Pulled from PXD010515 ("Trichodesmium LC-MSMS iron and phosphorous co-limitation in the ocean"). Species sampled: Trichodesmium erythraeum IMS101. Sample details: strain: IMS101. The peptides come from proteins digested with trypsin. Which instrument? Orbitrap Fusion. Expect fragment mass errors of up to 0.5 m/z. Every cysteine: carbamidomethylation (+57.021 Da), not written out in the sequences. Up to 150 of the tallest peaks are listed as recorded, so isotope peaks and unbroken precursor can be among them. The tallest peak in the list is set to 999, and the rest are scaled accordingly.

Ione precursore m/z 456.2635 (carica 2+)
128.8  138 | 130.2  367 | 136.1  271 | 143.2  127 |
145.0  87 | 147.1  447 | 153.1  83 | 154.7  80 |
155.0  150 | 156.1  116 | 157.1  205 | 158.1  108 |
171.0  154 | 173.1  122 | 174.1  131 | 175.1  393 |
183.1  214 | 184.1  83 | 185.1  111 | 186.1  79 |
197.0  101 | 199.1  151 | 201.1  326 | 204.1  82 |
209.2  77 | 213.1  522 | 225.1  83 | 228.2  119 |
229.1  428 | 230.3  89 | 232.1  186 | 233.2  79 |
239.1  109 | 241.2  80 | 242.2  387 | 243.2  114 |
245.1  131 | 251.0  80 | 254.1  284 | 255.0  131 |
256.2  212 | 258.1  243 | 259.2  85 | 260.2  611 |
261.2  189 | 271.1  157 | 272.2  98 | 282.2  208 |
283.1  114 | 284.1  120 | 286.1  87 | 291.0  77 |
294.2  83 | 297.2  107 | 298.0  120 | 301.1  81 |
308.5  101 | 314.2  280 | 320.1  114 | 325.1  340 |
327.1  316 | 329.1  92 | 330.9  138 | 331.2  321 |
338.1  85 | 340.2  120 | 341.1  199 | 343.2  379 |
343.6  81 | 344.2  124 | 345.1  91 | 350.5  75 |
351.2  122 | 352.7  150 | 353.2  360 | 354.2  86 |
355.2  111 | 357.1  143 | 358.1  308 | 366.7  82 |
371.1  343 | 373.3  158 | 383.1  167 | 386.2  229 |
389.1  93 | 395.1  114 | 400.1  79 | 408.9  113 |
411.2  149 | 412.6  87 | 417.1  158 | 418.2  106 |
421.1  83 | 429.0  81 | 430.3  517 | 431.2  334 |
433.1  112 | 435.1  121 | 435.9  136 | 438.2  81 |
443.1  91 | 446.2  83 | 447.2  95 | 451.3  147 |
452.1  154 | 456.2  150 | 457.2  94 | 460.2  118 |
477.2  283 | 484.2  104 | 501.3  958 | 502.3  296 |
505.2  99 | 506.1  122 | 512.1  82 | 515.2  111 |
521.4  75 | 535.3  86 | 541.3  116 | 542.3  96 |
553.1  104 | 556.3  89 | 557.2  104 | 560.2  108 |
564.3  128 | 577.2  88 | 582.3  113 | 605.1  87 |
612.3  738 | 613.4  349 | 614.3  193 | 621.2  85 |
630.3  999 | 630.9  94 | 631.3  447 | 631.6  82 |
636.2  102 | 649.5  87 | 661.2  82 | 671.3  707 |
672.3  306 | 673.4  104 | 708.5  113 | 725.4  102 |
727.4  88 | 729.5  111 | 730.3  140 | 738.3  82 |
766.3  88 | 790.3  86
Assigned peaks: 147.1 y1 +K | 260.2 y2 +L | 373.3 y3 +L | 430.3 y4 +G | 501.3 y5 +A | 630.3 y6 +E | 729.5 y7 +V | 183.1 b2 +[Gln->pyro-Glu]-QA | 411.2 b4 +VE | 242.2 y2-H2O | 155.0 a2 | 254.1 a3 | 447.2 parent-H2O(2+) | 502.3 y5 isotope
Top candidate: [Gln->pyro-Glu]-QAVEAGLLK (confident)
Mods: cyclisation to pyroglutamate on the N-terminus
Backbone bonds with an ion: 7 of 8
Precursor neutral mass: 910.512 Da